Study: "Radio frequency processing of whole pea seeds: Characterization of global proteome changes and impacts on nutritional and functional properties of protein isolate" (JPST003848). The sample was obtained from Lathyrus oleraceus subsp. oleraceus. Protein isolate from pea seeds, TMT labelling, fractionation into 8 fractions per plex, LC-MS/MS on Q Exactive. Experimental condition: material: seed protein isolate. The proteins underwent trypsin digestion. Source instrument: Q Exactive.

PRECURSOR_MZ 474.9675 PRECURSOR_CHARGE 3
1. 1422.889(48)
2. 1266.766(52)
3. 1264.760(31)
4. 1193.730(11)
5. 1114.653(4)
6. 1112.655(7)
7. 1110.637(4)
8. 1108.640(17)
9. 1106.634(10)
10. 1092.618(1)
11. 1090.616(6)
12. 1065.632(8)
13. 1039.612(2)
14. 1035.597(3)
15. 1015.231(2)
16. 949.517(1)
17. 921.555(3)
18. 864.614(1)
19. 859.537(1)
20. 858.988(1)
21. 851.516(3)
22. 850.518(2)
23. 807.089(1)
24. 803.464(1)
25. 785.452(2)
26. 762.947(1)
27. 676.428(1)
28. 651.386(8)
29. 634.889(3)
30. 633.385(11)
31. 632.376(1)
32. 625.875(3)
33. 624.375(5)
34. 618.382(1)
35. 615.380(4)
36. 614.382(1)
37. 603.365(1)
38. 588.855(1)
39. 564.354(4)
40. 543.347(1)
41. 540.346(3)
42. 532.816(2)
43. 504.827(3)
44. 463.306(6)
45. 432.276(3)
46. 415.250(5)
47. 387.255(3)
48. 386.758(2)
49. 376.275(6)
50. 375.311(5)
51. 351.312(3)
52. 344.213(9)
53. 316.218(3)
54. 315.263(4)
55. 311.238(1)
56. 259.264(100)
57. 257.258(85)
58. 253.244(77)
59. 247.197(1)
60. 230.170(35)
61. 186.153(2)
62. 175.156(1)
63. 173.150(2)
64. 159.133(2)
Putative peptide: [+229.1629]-NAK[+229.1629]STSK[+229.1629]
Est. probability: 90%
Modifications: a TMT 6/10/11-plex tag on the N-terminus, a TMT 6/10/11-plex tag on K3 and a TMT 6/10/11-plex tag on K7 | Formula: C53[13C]12H114N13[15N]3O18 | Theoretical neutral mass: 1421.8811 Da | Matched intensity: 21% | Cleavages seen: 6 of 6 | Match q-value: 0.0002 | Order not shown by the fragments: none
Peak labels: 1422.889: precursor | 230.170: intact tag | 344.213: b1 | 651.386: y4 | 376.275: y1 | 463.306: y2 | 415.250: b2 | 564.354: y3 | 540.346: y6^2 | 504.827: y5^2 | 316.218: a1 | 387.255: a2 | 386.758: b3^2 | 859.537: b4